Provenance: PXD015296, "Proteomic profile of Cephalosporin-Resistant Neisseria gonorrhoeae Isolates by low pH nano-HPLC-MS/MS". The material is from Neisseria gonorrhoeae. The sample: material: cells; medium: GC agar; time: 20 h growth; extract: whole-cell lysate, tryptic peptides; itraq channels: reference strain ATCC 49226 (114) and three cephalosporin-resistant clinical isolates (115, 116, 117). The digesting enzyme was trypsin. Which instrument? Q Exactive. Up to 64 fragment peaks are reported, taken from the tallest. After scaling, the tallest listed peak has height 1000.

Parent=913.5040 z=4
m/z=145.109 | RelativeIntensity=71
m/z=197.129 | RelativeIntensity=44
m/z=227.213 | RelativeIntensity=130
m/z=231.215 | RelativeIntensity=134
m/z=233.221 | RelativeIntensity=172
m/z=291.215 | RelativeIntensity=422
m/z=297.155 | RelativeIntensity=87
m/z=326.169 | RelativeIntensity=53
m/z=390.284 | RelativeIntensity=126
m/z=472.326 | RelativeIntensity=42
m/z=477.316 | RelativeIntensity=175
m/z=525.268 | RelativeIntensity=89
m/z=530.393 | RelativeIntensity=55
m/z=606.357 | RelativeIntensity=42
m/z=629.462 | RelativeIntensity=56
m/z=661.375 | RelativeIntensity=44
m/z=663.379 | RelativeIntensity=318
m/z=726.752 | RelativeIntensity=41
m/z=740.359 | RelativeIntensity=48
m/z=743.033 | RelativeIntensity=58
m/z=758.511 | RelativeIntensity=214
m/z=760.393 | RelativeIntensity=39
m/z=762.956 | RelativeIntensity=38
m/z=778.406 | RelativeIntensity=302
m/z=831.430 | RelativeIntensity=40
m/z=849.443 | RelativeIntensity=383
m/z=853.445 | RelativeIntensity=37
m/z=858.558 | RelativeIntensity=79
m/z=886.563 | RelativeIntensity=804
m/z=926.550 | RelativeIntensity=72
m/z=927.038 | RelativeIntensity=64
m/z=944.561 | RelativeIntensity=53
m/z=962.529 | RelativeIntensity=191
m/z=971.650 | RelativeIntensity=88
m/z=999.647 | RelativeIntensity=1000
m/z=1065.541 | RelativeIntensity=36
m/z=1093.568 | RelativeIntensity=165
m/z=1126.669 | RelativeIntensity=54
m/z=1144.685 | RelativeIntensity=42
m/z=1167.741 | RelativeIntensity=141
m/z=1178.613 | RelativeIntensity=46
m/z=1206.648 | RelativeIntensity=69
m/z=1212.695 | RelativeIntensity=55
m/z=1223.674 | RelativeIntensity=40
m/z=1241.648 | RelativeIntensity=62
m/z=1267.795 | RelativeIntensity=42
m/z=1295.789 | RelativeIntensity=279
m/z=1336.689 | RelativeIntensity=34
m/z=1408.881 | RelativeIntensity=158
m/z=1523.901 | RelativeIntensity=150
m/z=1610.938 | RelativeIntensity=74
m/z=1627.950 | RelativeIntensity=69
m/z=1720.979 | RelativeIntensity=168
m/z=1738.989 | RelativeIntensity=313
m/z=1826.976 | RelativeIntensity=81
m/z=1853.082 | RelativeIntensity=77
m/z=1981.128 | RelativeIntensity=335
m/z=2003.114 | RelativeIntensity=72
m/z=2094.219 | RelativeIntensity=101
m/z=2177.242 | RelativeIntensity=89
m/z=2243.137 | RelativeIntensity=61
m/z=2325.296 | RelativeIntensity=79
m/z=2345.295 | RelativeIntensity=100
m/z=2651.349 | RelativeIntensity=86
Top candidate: [iTRAQ4plex]-LK[iTRAQ4plex]VEQIPAQLDSQIELTEVLMIADGESVK[iTRAQ4plex] plus a sodium ion in place of a proton (+21.982 Da), site not determined [high]
Protein match: Large ribosomal subunit protein bL21 (rplU, Q5F686)
Protein's organism: Neisseria gonorrhoeae
Precursor neutral mass: 3649.987 Da
Peak identities: 291.215 (y1), 390.284 (y2), 477.316 (y3), 606.357 (y4), 663.379 (y5), 778.406 (y6), 849.443 (y7), 962.529 (y8), 1093.568 (y9), 1206.648 (y10), 2243.137 (y19), 1178.613 (y20++), 530.393 (b2), 629.462 (b3), 758.511 (b4), 886.563 (b5), 999.647 (b6), 1167.741 (b8), 1295.789 (b9), 1408.881 (b10), 1523.901 (b11), 1610.938 (b12), 1738.989 (b13), 926.550 (b14++), 1981.128 (b15), 2094.219 (b16), 760.393 (y6-H2O), 831.430 (y7-H2O), 1720.979 (b13-H2O), 2177.242 (b17-H2O), 971.650 (a6), 1267.795 (a9), 297.155 (PAQ internal), 525.268 (PAQLD internal), 145.109 (cleaved tag)